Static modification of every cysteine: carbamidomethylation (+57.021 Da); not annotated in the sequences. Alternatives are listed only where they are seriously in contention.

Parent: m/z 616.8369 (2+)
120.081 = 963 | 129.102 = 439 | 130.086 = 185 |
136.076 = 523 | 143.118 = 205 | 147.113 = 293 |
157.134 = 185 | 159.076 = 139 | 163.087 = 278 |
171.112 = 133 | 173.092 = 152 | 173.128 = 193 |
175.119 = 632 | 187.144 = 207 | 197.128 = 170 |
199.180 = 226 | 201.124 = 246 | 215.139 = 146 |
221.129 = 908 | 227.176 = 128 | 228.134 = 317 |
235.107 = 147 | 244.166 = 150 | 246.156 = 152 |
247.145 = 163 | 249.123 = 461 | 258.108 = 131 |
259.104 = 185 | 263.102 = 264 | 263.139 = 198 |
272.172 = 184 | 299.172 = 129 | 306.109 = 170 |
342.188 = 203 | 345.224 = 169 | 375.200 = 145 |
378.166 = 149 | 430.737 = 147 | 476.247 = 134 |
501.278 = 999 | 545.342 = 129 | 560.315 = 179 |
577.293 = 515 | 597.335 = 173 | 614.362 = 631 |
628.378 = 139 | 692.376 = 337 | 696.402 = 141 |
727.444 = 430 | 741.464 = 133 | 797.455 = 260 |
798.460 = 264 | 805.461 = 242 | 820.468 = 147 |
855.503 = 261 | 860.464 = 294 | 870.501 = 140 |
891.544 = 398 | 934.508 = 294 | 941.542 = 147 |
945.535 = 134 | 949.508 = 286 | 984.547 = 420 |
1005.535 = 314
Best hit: TFEQLIGATPR (confidence 0.99)
Modified residues: none | Calculated monoisotopic mass: 1231.6561 Da | Precursor mass error: +2.6 ppm | Explained intensity: 37% | Residues the ladder does not order: T1-F2, G7-T9
Identified fragments:
120.081 = 963 [imm F] | 129.102 = 439 [?] | 130.086 = 185 [?] |
136.076 = 523 [?] | 143.118 = 205 [?] | 147.113 = 293 [?] |
157.134 = 185 [?] | 159.076 = 139 [?] | 163.087 = 278 [?] |
171.112 = 133 [?] | 173.092 = 152 [?] | 173.128 = 193 [?] |
175.119 = 632 [y1] | 187.144 = 207 [?] | 197.128 = 170 [?] |
199.180 = 226 [?] | 201.124 = 246 [?] | 215.139 = 146 [?] |
221.129 = 908 [a2] | 227.176 = 128 [?] | 228.134 = 317 [?] |
235.107 = 147 [?] | 244.166 = 150 [?] | 246.156 = 152 [?] |
247.145 = 163 [?] | 249.123 = 461 [b2] | 258.108 = 131 [?] |
259.104 = 185 [?] | 263.102 = 264 [?] | 263.139 = 198 [?] |
272.172 = 184 [y2] | 299.172 = 129 [y6-NH3 2+] | 306.109 = 170 [?] |
342.188 = 203 [?] | 345.224 = 169 [?] | 375.200 = 145 [?] |
378.166 = 149 [b3] | 430.737 = 147 [?] | 476.247 = 134 [?] |
501.278 = 999 [y5] | 545.342 = 129 [?] | 560.315 = 179 [?] |
577.293 = 515 [?] | 597.335 = 173 [y6-NH3] | 614.362 = 631 [y6] |
628.378 = 139 [?] | 692.376 = 337 [?] | 696.402 = 141 [?] |
727.444 = 430 [y7] | 741.464 = 133 [?] | 797.455 = 260 [?] |
798.460 = 264 [?] | 805.461 = 242 [?] | 820.468 = 147 [?] |
855.503 = 261 [y8] | 860.464 = 294 [?] | 870.501 = 140 [?] |
891.544 = 398 [?] | 934.508 = 294 [?] | 941.542 = 147 [?] |
945.535 = 134 [?] | 949.508 = 286 [?] | 984.547 = 420 [y9] |
1005.535 = 314 [?]

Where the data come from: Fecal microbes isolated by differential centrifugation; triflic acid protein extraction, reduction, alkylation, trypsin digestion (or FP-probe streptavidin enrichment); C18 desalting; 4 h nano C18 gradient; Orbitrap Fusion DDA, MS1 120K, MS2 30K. The sample: organism: human gut microbiota; material: fecal microbes (stool). The proteins were cleaved with trypsin. Instrument: Orbitrap Fusion (fragmentation by HCD).